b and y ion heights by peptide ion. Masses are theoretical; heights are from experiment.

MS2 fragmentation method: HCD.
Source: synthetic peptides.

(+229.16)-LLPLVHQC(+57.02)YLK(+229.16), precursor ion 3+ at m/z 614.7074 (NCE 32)
765.544 (100) (b5)
812.454 (82) (y4)
666.475 (53) (b4)
539.289 (49) (y6^2+)
376.276 (47) (y1)
652.423 (46) (y3)
940.512 (46) (y5)
515.834 (43) (b7^2+)
456.338 (40) (b2)
451.805 (39) (b6^2+)
489.360 (38) (y2)
343.254 (36) (b1)
595.849 (23) (b8^2+)
902.602 (16) (b6)
693.892 (12) (y9^2+)
1077.571 (11) (y6)
677.381 (9) (b9^2+)
750.434 (7) (y10^2+)
470.760 (5) (y5^2+)
588.823 (5) (y7^2+)
733.923 (5) (b10^2+)
553.391 (3) (b3)
326.715 (2) (y3^2+)
406.731 (1) (y4^2+)

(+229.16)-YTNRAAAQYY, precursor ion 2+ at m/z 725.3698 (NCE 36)
553.301 (100) (b8^2+)
1057.506 (41) (y9)
182.081 (32) (y1)
393.234 (31) (b1)
1105.595 (31) (b8)
977.537 (30) (b7)
345.145 (28) (y2)
634.833 (28) (b9^2+)
489.272 (21) (b7^2+)
494.281 (17) (b2)
453.753 (16) (b6^2+)
608.324 (15) (b3)
956.458 (15) (y8)
906.500 (11) (b6)
842.416 (10) (y7)
418.235 (5) (b5^2+)
764.425 (5) (b4)
473.203 (3) (y3)

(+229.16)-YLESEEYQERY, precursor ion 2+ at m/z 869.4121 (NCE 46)
393.234 (100) (b1)
635.360 (82) (b3)
851.435 (69) (b5)
722.392 (56) (b4)
506.318 (53) (b2)
980.477 (40) (b6)
595.283 (32) (y4)
338.182 (27) (y2)
758.347 (14) (y5)
182.081 (10) (y1)
1345.591 (10) (y10)
887.389 (9) (y6)
1103.464 (9) (y8)
467.225 (8) (y3)
1143.541 (4) (b7)